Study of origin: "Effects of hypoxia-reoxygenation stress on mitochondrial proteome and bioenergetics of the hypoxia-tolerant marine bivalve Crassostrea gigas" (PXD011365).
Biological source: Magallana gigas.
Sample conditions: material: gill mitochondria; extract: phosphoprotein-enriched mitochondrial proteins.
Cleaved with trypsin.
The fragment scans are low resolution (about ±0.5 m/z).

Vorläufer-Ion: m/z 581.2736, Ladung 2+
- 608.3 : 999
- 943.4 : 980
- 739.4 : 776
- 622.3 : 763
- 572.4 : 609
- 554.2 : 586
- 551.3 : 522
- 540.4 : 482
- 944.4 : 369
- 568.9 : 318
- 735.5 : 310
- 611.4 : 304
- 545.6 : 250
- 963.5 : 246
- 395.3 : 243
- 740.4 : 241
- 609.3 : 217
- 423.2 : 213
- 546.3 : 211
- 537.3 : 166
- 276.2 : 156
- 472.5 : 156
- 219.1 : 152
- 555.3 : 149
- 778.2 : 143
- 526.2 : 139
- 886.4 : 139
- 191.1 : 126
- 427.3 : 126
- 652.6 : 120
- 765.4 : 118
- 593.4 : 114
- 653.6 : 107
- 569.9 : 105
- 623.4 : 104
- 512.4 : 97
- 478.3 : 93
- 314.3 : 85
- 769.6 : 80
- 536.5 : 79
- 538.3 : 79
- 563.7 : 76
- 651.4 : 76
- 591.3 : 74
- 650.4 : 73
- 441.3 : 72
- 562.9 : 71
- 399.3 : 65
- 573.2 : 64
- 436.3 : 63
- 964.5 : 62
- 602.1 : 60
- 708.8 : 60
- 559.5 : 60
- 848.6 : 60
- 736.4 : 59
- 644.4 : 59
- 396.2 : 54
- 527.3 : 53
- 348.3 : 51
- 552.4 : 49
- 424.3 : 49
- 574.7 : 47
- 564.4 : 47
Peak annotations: [(191.1, "a2"), (219.1, "b2"), (276.2, "b3"), (348.3, "y3"), (395.3, "a4"), (423.2, "b4"), (424.3, "b4 isotope"), (472.5, "y8^2+"), (526.2, "a5"), (554.2, "b5"), (555.3, "b5 isotope"), (572.4, "prec-H2O^2+"), (591.3, "y5-NH3"), (608.3, "y5"), (609.3, "y5 isotope"), (651.4, "b6"), (739.4, "y6"), (740.4, "y6 isotope"), (886.4, "y7"), (943.4, "y8"), (944.4, "y8 isotope")]
Peptide: AFGFMPYSNK (99%)
Calculated mass: 1160.5325 Da
Mass error: +0.2 ppm
Explained intensity: 51%
Backbone bonds with an ion: 6 of 9
Measured neutral mass: 1160.533 Da